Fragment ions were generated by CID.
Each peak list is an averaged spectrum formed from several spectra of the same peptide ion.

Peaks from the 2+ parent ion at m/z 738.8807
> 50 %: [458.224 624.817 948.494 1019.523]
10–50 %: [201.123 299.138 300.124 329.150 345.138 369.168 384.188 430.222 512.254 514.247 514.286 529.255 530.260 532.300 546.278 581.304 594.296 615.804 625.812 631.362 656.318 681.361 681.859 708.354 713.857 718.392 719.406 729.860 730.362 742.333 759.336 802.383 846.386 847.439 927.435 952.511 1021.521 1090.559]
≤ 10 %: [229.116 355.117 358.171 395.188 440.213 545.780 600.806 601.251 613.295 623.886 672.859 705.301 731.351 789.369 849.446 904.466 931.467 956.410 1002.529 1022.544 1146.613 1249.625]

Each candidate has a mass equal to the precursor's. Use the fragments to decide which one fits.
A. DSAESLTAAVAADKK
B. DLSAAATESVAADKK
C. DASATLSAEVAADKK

Answer: B

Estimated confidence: high
Fragment matches: 201.123 is a2, 229.116 is b2, 369.168 is b4-H2O, 430.222 is a5, 440.213 is b5-H2O, 458.224 is b5, 514.286 is y5-H2O, 529.255 is b6, 532.300 is y5, 545.780 is y11++, 546.278 is y11++ isotope, 581.304 is y12++, 615.804 is y13-H2O++, 624.817 is y13++, 631.362 is y6, 672.859 is y14-NH3++, 681.361 is y14++, 681.859 is y14++ isotope, 718.392 is y7, 719.406 is y7 isotope, 729.860 is precursor-H2O++, 730.362 is precursor-NH3++, 731.351 is a8, 759.336 is b8, 846.386 is b9, 847.439 is y8, 927.435 is b10-H2O, 931.467 is y9-NH3, 948.494 is y9, 1019.523 is y10, 1090.559 is y11